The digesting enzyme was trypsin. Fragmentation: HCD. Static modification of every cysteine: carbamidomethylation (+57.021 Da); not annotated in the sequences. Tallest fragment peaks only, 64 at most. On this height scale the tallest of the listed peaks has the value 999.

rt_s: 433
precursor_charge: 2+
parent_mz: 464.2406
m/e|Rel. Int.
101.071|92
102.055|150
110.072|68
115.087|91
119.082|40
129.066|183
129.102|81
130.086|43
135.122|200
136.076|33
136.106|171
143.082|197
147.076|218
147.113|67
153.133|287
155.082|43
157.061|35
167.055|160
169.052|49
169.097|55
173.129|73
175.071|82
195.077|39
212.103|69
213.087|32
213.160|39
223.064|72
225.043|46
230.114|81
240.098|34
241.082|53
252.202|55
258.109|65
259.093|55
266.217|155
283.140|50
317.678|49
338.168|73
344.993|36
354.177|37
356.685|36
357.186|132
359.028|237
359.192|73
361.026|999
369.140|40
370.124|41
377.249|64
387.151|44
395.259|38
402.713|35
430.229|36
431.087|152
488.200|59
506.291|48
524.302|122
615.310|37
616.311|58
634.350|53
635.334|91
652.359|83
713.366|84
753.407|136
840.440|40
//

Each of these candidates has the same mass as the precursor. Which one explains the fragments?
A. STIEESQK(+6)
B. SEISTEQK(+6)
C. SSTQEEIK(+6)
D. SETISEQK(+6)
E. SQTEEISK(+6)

Result: C, SSTQEEIK(+6).

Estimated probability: 99%
Peak labels:
101.071: imm. Q
102.055: imm. E
135.122: y1-H2O
136.106: y1-NH3
147.076: a2
153.133: y1
157.061: b2-H2O
175.071: b2
258.109: b3-H2O
266.217: y2
317.678: y5-H2O²⁺
377.249: y3-H2O
387.151: b4-NH3
395.259: y3
488.200: int TQEE
506.291: y4-H2O
524.302: y4
634.350: y5-H2O
635.334: y5-NH3
652.359: y5
753.407: y6
840.440: y7